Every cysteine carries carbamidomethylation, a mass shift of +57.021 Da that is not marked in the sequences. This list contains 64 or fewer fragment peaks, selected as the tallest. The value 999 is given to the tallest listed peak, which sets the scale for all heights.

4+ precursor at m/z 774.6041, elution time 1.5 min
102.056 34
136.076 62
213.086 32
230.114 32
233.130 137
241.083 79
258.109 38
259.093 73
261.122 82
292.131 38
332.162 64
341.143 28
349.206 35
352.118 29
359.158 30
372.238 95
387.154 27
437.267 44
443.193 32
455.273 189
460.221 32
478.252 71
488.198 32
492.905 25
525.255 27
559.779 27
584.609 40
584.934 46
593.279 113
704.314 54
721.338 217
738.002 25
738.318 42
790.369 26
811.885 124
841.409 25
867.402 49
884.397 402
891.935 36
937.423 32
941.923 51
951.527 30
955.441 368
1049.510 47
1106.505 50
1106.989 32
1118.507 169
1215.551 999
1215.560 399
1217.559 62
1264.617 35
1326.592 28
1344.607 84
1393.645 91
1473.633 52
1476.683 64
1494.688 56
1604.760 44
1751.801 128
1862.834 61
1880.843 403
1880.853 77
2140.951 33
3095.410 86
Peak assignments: imm E = 102.056 | imm Y = 136.076 | TQ internal = 230.114 | PY-CO internal = 233.130 | EE-H2O internal = 241.083 | QE internal = 258.109 | EE internal = 259.093 | PY internal = 261.122 | YQ internal = 292.131 | PYA internal = 332.162 | y(3) = 349.206 | QET internal = 359.158 | b(3) = 372.238 | QEE internal = 387.154 | b(4)-H3PO4 = 455.273 | y(4) = 478.252 | ETQE internal = 488.198 | b(9)(2+) = 525.255 | b(10)-H2O(2+) = 559.779 | b(15)(3+) = 584.609 | y(5) = 593.279 | b(6)-NH3 = 704.314 | b(6) = 721.338 | b(19)(3+) = 738.002 | b(7)-H2O = 790.369 | b(14)(2+) = 811.885 | b(15)-H2O(2+) = 867.402 | y(7) = 884.397 | b(16)-H3PO4(2+) = 891.935 | y(8)-H2O = 937.423 | b(9)-H3PO4 = 951.527 | y(8) = 955.441 | b(9) = 1049.510 | b(19)(2+) = 1106.505 | y(9) = 1118.507 | y(10) = 1215.551 | b(11) = 1264.617 | y(11)-H2O = 1326.592 | y(11) = 1344.607 | b(12) = 1393.645 | y(12) = 1473.633 | b(13)-H2O = 1476.683 | b(13) = 1494.688 | b(14)-H2O = 1604.760 | b(15) = 1751.801 | b(16)-H2O = 1862.834 | b(16) = 1880.843 | b(18) = 2140.951 | precursor = 3095.410
Proposed sequence: RSKT[Phospho]PASLQSQETQEEPYAYQDETTK
Probability: 0.90
Not ruled out: RSKTPAS[Phospho]LQSQETQEEPYAYQDETTK - 0.10
The fragments leave the site open.
Modified residues: phosphorylation on T4 | Chemical formula: C127H200N35O53P | Precursor mass error: +3.4 ppm | Matched intensity: 84% | Bonds covered: 15 of 25 | Neutral mass: 3094.387 Da

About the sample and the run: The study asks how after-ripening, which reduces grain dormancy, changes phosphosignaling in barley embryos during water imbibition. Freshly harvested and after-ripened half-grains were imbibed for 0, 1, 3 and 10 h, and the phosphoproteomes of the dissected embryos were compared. Embryos from imbibed half-grains were extracted in 8 M urea, digested with Lys-C and trypsin, and SDB-XC desalted. Phosphopeptides were enriched by HAMMOC titania tips and analysed by LC-MS/MS on a TripleTOF 5600. Sample conditions: organism: Hordeum vulgare; strain: Golden Promise; material: embryo; extract: phosphopeptide enrichment (HAMMOC, titania). Proteolysis was carried out with trypsin. Recorded on TripleTOF 5600.